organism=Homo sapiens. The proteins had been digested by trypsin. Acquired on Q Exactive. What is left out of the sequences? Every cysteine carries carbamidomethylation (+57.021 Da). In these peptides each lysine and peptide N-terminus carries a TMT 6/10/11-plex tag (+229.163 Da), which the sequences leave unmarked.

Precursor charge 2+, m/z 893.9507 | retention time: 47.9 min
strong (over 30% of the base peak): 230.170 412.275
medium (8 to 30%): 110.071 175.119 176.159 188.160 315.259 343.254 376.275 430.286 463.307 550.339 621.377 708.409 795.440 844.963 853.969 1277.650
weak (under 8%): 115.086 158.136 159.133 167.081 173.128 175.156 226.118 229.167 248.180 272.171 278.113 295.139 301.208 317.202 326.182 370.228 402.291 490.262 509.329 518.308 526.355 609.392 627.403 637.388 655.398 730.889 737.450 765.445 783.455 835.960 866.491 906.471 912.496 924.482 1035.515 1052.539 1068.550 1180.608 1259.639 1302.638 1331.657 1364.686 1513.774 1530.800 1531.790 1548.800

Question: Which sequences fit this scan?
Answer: LS(+79.97)PQQESSASSK
Est. probability: 0.99
Other candidates: none found

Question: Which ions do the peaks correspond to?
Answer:
230.170  cleaved tag
412.275  b2-H3PO4
343.254  b1
844.963  p-H3PO4(2+)
795.440  y6
1277.650  y10
315.259  a1
550.339  y3
376.275  y1
463.307  y2
621.377  y4
708.409  y5
924.482  y7
1052.539  y8
765.445  b5-H3PO4
1259.639  y10-H2O
637.388  b4-H3PO4
509.329  b3-H3PO4
226.118  int(PQ)
906.471  y7-H2O
1068.550  b8-H3PO4
1035.515  y8-NH3
1180.608  y9

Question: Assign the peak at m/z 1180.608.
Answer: The ion observed at m/z 1180.608 is y9. It represents the last 9 residues (QQESSASSK), charge 1+.

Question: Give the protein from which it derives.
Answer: Zinc finger protein 40 (HIVEP1, P15822), residues 1734 to 1745.